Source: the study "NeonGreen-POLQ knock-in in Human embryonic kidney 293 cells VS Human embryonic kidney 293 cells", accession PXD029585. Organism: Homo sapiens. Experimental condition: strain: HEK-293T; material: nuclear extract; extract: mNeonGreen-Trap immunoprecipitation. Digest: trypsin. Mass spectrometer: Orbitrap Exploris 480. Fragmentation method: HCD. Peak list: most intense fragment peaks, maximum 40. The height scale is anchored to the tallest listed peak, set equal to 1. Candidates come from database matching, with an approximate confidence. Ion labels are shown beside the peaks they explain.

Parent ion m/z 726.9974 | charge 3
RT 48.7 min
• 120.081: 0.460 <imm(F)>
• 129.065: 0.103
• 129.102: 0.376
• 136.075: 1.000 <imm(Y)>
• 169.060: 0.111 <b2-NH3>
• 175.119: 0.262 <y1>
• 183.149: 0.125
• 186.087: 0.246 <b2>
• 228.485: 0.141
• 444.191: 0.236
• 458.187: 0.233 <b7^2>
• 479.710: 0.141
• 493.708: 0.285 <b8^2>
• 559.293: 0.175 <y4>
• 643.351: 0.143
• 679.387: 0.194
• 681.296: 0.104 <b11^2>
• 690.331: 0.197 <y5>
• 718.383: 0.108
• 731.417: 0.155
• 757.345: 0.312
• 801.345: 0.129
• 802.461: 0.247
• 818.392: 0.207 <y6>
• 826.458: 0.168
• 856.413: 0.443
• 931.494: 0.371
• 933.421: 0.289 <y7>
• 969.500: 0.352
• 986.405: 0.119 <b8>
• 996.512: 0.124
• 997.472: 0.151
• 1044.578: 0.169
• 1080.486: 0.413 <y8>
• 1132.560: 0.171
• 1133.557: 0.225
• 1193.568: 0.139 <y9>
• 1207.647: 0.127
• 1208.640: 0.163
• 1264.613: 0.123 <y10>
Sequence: GQYEHYHAIFDQMQQQR
Conf.: 99%
Also possible: none
Chemical formula: C95H135N29O29S
Monoisotopic mass: 2177.9701 Da
Error: +0.1 ppm
Explained intensity: 47%
Bonds covered: 9 of 16
Taxon: Homo sapiens
Precursor neutral mass: 2177.970 Da
Order not shown by the fragments: G1-Q2, Y3-H7